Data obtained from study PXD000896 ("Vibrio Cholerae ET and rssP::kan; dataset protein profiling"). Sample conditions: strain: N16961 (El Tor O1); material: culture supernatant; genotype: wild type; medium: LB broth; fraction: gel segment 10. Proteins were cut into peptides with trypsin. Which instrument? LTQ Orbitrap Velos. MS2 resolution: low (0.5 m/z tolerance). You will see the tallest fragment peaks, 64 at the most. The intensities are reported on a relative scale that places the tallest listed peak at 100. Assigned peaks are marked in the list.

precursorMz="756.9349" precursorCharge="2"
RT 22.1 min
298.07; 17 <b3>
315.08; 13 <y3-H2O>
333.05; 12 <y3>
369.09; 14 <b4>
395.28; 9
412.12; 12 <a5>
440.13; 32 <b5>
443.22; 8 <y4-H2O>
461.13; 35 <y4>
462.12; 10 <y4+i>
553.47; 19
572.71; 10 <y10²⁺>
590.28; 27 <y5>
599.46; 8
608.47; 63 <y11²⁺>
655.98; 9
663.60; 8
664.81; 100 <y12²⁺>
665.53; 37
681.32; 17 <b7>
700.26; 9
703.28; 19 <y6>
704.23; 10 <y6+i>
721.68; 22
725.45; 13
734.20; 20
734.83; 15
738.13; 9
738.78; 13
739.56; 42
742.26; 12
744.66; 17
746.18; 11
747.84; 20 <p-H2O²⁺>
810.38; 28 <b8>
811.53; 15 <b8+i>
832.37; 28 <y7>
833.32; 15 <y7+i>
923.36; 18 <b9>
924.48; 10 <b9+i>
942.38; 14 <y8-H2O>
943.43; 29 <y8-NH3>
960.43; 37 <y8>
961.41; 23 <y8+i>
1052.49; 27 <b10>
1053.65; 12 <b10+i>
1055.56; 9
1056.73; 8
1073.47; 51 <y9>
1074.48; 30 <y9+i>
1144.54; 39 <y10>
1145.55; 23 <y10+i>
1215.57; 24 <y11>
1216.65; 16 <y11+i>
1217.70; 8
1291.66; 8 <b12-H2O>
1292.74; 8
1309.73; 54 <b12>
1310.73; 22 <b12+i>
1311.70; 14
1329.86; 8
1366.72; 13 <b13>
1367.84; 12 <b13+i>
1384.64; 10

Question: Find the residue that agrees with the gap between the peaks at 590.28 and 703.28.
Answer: The residue matching the gap of 113.00 is leucine or isoleucine (L/I), residue mass 113.08.

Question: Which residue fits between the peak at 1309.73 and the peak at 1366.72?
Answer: The gap equals 56.99 and corresponds to glycine (G), which has a residue mass of 57.02.

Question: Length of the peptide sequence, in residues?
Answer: 14 residues in total.

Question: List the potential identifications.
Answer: ALLAALQEIEKEGK
Assignment confidence: 0.99

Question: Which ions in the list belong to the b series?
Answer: b3, b4, b5, b7, b8, b9, b10, b12 and b13.

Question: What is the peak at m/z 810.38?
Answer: Ion b8 is the peak at m/z 810.38: the first 8 residues (ALLAALQE), charge 1+.